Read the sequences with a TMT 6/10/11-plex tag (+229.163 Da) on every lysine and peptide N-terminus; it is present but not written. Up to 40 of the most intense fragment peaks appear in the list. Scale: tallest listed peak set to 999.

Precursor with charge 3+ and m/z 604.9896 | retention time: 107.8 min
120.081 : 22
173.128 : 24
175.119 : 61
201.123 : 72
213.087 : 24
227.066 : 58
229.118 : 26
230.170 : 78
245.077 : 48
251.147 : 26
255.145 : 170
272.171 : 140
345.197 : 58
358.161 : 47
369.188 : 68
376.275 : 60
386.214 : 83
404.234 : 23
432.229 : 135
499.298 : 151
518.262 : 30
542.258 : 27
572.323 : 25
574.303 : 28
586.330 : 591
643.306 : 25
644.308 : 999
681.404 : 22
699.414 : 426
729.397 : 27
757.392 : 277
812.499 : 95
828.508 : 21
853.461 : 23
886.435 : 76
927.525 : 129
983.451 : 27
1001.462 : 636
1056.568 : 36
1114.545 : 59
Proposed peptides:
  DSPDIEDLLSLNPR (0.99)
PTMs: only the fixed ones
Precursor error: +0.1 ppm
Explained intensity: 94%
Organism: Drosophila melanogaster
Observed mass: 1811.947 Da
Residues whose order the peaks leave open: P3-D4
Ion assignments: 175.119: y1 +R, 272.171: y2 +P, 386.214: y3 +N, 499.298: y4 +L, 586.330: y5 +S, 699.414: y6 +L, 812.499: y7 +L, 927.525: y8 +D, 1056.568: y9 +E, 345.197: b1 +D, 432.229: b2 +S, 644.308: b4 +PD, 757.392: b5 +I, 886.435: b6 +E, 1001.462: b7 +D, 1114.545: b8 +L, 255.145: y2-NH3, 369.188: y3-NH3, 681.404: y6-H2O, 983.451: b7-H2O, 404.234: a2, 729.397: a5, 173.128: int LS-CO, 201.123: int LS, 213.087: int PD, 227.066: int ED-H2O, 229.118: int DI, 245.077: int ED, 358.161: int DIE, 230.170: whole tag

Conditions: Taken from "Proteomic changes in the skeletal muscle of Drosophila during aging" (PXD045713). The sample is from Drosophila melanogaster. Conditions of this sample: run type: fraction series; strain: w1118; material: thorax (skeletal muscle), male; mixed conditions: age 1 week and 8 weeks; fraction: 13. Proteolysis was carried out with trypsin. MS/MS on Orbitrap Fusion, fragmentation by HCD.